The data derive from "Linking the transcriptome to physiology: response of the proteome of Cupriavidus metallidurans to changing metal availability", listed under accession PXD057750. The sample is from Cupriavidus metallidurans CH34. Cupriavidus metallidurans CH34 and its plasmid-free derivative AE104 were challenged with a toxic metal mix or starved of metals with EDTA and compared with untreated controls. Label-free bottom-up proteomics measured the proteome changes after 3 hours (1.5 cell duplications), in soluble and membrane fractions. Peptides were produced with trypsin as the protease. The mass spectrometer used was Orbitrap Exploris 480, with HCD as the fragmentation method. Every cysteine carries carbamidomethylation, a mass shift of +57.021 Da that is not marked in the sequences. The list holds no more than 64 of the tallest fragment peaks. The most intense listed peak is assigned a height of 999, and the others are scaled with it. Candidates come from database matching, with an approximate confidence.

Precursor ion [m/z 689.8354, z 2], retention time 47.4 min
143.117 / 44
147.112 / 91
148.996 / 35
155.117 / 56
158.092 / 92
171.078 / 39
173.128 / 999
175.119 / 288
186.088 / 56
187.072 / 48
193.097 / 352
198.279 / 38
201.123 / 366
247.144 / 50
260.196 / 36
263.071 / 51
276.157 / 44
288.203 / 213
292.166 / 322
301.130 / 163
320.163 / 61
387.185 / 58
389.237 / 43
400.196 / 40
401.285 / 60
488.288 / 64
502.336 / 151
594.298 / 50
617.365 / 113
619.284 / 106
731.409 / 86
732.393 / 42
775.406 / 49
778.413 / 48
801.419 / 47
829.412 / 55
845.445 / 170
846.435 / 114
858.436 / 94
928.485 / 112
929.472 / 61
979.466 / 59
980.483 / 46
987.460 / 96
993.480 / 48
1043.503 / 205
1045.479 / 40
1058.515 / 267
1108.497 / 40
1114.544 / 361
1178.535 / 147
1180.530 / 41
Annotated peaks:
y1 +R	175.12
y2 +L	288.20
y3 +I	401.29
y4 +T	502.34
y5 +D	617.37
y6 +N	731.41
y7 +N	845.45
y10 +ADM(ox)	1178.54
b2 +TV	201.12
b4 +AD	387.19
y1-NH3	158.09
y8-CH4SO	928.49
y10-CH4SO	1114.54
a2	173.13
internal-AD	187.07
internal-DM(ox)	263.07
Leading candidate: TVADM(ox)NNDTILR
Probability correct: 99%
Chemical formula: C55H95N17O22S
Theoretical neutral mass: 1377.6558 Da
Precursor error: +0.3 ppm
Share of listed intensity explained: 52%
Backbone bonds with an ion: 9 of 11
Protein match: 4-hydroxy-tetrahydrodipicolinate synthase (dapA, Q1LPH2)
Stretches of unproven order: T1-V2, A3-D4